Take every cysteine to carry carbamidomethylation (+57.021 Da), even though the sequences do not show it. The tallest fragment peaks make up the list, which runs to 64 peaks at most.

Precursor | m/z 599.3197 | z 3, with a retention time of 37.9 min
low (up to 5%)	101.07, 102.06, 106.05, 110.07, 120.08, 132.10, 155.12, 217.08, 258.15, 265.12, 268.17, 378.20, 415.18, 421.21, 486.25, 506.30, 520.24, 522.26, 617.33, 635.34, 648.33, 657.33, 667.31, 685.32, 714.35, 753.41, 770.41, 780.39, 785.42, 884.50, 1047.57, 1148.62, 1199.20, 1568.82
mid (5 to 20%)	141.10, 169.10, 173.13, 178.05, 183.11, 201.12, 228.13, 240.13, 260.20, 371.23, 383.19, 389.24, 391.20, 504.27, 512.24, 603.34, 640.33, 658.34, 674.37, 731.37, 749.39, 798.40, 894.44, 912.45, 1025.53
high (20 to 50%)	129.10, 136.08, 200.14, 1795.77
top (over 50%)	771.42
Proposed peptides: {"NLYEKTYLPAVDEKL": 0.99}
PTMs: none; Formula: C83H130N18O26; Mass error: -1.7 ppm; Bonds covered: 13 of 14; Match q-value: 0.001; Protein match: Apolipoprotein C-II (APOC2, P02655); Organism: Homo sapiens; Neutral mass: 1794.937 Da; Residues whose order the peaks leave open: N1-L2
Fragment assignments: immonium E at 102.06, y1 at 132.10, immonium Y at 136.08, PA-CO internal at 141.10, PA internal at 169.10, a2 at 200.14, b2 at 228.13, EK-H2O internal at 240.13, EK internal at 258.15, y2 at 260.20, TY internal at 265.12, PAV internal at 268.17, y3-H2O at 371.23, TYL internal at 378.20, PAVD internal at 383.19, y3 at 389.24, b3 at 391.20, AVDE internal at 415.18, YEK internal at 421.21, y4 at 504.27, KTYL internal at 506.30, PAVDE internal at 512.24, b4 at 520.24, YEKT internal at 522.26, y5 at 603.34, PAVDEK internal at 640.33, b5 at 648.33, y6 at 674.37, b6-H2O at 731.37, b6 at 749.39, y7-H2O at 753.41, y7 at 771.42, b7-H2O at 894.44, b7 at 912.45, b8 at 1025.53, y9 at 1047.57, y10 at 1148.62, y13 at 1568.82

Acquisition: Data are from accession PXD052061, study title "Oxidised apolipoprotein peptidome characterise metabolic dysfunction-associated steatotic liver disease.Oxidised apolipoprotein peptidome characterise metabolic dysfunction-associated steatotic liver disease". The sample derives from Homo sapiens. Sample conditions: material: serum. The peptides went into the measurement without being digested by a protease. The mass spectrometer was Q Exactive.